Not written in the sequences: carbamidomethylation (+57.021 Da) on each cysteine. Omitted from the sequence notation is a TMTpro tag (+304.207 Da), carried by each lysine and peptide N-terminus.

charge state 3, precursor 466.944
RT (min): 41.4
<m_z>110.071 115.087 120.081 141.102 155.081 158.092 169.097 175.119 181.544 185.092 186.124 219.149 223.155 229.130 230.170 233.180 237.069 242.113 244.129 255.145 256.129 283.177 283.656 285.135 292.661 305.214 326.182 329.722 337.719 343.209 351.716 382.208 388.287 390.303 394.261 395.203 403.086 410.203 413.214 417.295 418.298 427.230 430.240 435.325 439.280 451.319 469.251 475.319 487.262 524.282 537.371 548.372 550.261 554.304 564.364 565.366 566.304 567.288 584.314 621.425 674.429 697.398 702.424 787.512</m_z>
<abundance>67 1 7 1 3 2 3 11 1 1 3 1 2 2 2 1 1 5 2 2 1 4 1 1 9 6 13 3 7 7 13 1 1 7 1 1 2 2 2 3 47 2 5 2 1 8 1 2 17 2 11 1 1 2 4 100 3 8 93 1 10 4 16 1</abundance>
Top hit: LFHIPGSPAR
Match confidence: 0.99
Also possible: none found
PTMs: only the fixed ones
Calculated mass: 1397.8104 Da
Backbone bonds with an ion: 8 of 9
Protein match: Plexin-A1 (Plxna1, P70206)
Specificity: one end was not made by the enzyme
Peak assignments:
110.071,imm H
120.081,imm F
141.102,int(PA-28)
155.081,int(PG)
158.092,y1-17
169.097,int(PA)
175.119,y1
185.092,int(SP)
229.130,y2-17
242.113,int(PGS)
256.129,int(SPA)
283.656,y6-18^2+
285.135,int(FH)
292.661,y6^2+
305.214,whole tag
326.182,y3-17
343.209,y3
351.716,b3^2+
390.303,a1
410.203,int(PGSPA)
413.214,y4-17
418.298,b1
430.240,y4
469.251,y5-18
487.262,y5
537.371,a2
565.366,b2
566.304,y6-18
567.288,y6-17
584.314,y6
674.429,a3
697.398,y7
702.424,b3

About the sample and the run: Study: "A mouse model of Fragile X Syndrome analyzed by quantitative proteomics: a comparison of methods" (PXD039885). Origin (species): Mus musculus. Sample details: material: cerebellum; tmt mix: wild type and Fmr1 knockout. Proteins were subjected to digestion with trypsin. Note that the data were acquired on Orbitrap Eclipse with HCD fragmentation.